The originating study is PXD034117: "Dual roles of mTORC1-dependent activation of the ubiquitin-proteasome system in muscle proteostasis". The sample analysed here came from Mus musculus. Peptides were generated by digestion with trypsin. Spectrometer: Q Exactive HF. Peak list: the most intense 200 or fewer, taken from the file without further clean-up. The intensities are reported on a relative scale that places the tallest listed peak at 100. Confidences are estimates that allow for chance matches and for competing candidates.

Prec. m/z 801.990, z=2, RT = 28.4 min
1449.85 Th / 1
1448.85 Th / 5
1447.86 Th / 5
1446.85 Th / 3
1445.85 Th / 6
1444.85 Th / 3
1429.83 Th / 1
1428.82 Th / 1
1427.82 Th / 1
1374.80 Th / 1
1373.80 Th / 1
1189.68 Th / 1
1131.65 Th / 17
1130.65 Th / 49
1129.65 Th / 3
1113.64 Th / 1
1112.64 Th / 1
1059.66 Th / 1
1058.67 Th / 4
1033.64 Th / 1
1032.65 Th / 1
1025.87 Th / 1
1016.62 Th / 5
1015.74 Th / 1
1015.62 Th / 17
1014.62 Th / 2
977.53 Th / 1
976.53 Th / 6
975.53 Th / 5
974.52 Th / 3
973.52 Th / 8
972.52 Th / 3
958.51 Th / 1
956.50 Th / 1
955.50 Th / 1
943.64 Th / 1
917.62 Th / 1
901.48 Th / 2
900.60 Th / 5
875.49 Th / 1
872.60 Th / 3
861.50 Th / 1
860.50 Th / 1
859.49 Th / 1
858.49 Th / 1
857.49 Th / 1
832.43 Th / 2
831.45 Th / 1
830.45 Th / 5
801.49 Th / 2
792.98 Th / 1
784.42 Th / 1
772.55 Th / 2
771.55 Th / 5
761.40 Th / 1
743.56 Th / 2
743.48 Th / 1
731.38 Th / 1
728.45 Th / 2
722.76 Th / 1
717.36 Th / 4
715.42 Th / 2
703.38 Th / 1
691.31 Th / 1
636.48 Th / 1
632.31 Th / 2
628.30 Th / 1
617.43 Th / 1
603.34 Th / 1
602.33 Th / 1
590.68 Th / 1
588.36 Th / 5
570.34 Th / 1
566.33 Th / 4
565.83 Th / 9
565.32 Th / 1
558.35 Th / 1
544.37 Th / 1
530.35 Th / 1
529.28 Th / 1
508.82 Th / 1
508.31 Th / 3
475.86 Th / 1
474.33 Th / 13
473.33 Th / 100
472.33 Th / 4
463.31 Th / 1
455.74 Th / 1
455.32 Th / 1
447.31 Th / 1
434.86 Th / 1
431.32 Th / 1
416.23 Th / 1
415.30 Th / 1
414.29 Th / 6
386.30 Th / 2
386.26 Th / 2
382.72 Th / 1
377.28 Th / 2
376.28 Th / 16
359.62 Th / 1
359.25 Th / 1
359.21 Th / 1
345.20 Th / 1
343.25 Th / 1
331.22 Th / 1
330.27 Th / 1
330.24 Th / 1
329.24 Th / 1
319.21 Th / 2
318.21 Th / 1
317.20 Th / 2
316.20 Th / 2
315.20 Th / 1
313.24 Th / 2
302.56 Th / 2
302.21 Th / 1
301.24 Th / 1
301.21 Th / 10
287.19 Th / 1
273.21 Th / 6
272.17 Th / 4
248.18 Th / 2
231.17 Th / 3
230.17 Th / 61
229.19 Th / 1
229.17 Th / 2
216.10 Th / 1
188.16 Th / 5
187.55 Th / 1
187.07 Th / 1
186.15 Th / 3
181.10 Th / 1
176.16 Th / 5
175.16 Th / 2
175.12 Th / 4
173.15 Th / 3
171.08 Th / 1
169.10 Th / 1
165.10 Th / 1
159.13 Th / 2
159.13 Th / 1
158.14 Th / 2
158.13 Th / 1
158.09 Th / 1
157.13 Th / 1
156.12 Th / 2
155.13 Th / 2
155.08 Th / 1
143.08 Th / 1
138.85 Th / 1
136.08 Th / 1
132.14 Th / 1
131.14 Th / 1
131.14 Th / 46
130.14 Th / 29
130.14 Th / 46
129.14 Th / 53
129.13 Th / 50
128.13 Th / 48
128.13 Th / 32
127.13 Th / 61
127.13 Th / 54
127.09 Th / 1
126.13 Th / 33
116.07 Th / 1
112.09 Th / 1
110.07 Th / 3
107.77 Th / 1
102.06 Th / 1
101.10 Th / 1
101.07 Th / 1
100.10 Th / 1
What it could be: {"(tmt)-ALK(tmt)EDDPK(tmt)": "high"}
Molecular formula: C63[13C]12H126N13[15N]3O21 | Share of listed intensity explained: 82% | Observed mass: 1601.965 Da | Residues the ladder does not order: none
Ion assignments: y1 at 376.28 | y2 at 473.33 | y3 at 588.36 | y4 at 703.38 | y5 at 832.43 | y6 at 1189.68 | b1 at 301.21 | b2 at 414.29 | b3 at 771.55 | b4 at 900.60 | b5 at 1015.62 | b5++ at 508.31 | b6 at 1130.65 | b6++ at 565.83 | y1-NH3 at 359.25 | y2-H2O at 455.32 | y3-H2O at 570.34 | b6-H2O at 1112.64 | a1 at 273.21 | a2 at 386.30 | a3 at 743.56 | a4 at 872.60 | precursor-H2O++ at 792.98 | int K(tmt)ED at 602.33 | int LK(tmt)ED at 715.42 | int K(tmt)EDD at 717.36 | imm E at 102.06 | tag ion at 230.17 | tag reporter at 126.13 | tag reporter at 127.13 | tag reporter at 127.13 | tag reporter at 128.13 | tag reporter at 128.13 | tag reporter at 129.13 | tag reporter at 129.14 | tag reporter at 130.14 | tag reporter at 130.14 | tag reporter at 131.14 | tag reporter at 131.14 | tag reporter M+1 at 132.14 | tag ion M+1 at 231.17 | b1 M+1 at 302.21 | y1 M+1 at 377.28 | b2 M+1 at 415.30 | y2 M+1 at 474.33 | b5++ M+1 at 508.82 | b6++ M+1 at 566.33 | int K(tmt)ED M+1 at 603.34 | b3 M+1 at 772.55 | b5 M+1 at 1016.62 | b6-H2O M+1 at 1113.64 | b6 M+1 at 1131.65